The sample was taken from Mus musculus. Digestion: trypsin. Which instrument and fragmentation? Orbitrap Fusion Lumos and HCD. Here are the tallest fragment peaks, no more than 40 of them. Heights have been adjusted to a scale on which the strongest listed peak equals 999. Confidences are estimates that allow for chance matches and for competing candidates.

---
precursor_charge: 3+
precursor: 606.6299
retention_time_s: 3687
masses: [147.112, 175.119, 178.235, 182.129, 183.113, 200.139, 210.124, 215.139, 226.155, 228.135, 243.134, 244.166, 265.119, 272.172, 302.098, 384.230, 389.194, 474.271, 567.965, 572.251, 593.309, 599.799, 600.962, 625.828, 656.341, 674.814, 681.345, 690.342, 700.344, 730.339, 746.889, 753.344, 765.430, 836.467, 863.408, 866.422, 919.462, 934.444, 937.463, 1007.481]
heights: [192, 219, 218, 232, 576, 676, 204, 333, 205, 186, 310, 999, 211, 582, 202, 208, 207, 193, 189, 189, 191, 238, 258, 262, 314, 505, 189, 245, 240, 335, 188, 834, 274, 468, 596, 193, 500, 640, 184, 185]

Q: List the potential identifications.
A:
- QVLEGEDIAYKFT[Phospho]PK (99%)

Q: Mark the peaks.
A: y2 at 244.17, b7-H2O at 753.34, a2 at 200.14, y7 at 934.44, y6 at 863.41, y11²⁺ at 674.81, y7-H3PO4 at 836.47, int(LE-CO) at 215.14, int(LE) at 243.13, y6-H3PO4 at 765.43, y11-H3PO4²⁺ at 625.83, y12-H3PO4²⁺ at 690.34, y5 at 700.34, y2-H2O at 226.16, b2-H2O at 210.12, int(GED) at 302.10, y4-H3PO4 at 474.27, b8-H2O at 866.42, y1 at 147.11, y4 at 572.25, y13-H3PO4²⁺ at 746.89, b2 at 228.14, b9-H2O at 937.46

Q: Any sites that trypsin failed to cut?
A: The enzyme failed to cut after K11, giving a count of 1.

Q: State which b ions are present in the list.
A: b2.

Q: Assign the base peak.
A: Peak at m/z 244.166, assigned y2: the last 2 residues (PK), charge 1+.